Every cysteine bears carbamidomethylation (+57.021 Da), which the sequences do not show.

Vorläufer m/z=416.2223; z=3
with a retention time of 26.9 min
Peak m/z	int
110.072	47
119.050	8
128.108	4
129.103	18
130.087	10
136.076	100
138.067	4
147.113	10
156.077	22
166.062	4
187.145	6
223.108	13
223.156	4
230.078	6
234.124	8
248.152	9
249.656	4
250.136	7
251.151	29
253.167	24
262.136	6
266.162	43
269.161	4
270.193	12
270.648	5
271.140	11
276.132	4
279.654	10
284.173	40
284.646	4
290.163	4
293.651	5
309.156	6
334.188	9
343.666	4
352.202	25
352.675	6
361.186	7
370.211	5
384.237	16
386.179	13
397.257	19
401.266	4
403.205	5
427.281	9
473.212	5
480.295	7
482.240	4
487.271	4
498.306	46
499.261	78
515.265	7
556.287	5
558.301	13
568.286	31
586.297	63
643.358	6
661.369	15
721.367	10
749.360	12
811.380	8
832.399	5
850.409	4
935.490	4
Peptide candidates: {"LRNDSYTLHK": "secure"}
Formula: C54H87N17O17
Calculated mass: 1245.6466 Da
Taxon: Homo sapiens
Order not fixed by the main ion series: L1-R2
Interpreted peaks: [(136.076, "immonium Y"), (499.261, "b4"), (586.297, "b5"), (110.072, "immonium H"), (498.306, "y4"), (266.162, "y2-H2O"), (284.173, "y2"), (568.286, "b5-H2O"), (251.151, "int LH"), (352.202, "int TLH"), (253.167, "b2-NH3"), (397.257, "y3"), (129.103, "y1-H2O"), (384.237, "b3"), (661.369, "y5"), (386.179, "int RND"), (558.301, "a5"), (270.193, "b2"), (749.360, "b6"), (147.113, "y1"), (130.087, "y1-NH3"), (721.367, "a6"), (334.188, "int TLH-H2O"), (250.136, "b4 2+"), (480.295, "y4-H2O"), (515.265, "int YTLH"), (643.358, "y5-H2O"), (230.078, "int ND"), (473.212, "int RNDS"), (832.399, "b7-H2O"), (293.651, "b5 2+"), (223.156, "int LH-CO"), (850.409, "b7"), (249.656, "y4 2+"), (284.646, "b5-H2O 2+")]

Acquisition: Taxonomy: Homo sapiens. Fragmented using HCD.